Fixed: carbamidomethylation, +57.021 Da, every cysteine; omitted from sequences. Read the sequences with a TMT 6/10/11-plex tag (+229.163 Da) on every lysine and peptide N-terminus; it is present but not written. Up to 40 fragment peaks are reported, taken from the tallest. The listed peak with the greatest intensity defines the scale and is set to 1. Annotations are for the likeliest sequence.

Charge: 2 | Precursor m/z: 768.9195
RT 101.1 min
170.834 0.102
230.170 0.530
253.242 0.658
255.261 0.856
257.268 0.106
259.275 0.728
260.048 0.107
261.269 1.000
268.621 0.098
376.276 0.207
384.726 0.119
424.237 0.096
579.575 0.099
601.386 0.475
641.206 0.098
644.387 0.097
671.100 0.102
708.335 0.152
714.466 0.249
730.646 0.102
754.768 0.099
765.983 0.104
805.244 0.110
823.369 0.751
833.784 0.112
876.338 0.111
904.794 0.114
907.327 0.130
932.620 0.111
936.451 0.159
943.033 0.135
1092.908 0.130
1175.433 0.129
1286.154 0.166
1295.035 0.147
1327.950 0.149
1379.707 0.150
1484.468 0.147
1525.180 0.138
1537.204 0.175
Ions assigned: y1 = 376.276, y4 = 601.386, y5 = 714.466, b4 = 708.335, b5 = 823.369, b6 = 936.451, cleaved tag = 230.170
Best candidate: YGEEDLPGAK
Estimated confidence: 90%
Molecular formula: C63[13C]8H111N13[15N]2O22
Calculated monoisotopic mass: 1535.8237 Da
Explained intensity: 27%
Protein: Tetratricopeptide repeat protein 30 (MGAL_10B014337, A0A8B6CPP5)
Position in protein: 120-129
Organism: Mytilus galloprovincialis
Precursor neutral mass: 1535.824 Da

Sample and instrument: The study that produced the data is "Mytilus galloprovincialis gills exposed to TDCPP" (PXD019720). Species sampled: Mytilus galloprovincialis. The sample: run type: fraction series; material: gills; mixed conditions: control, solvent control (acetone) and TDCPP 10 µg/L at 7 and 28 days; extract: high pH reversed-phase peptide fraction; fraction: fraction 2. The sample was digested using trypsin. Mass spectrometer used: LTQ Orbitrap Elite.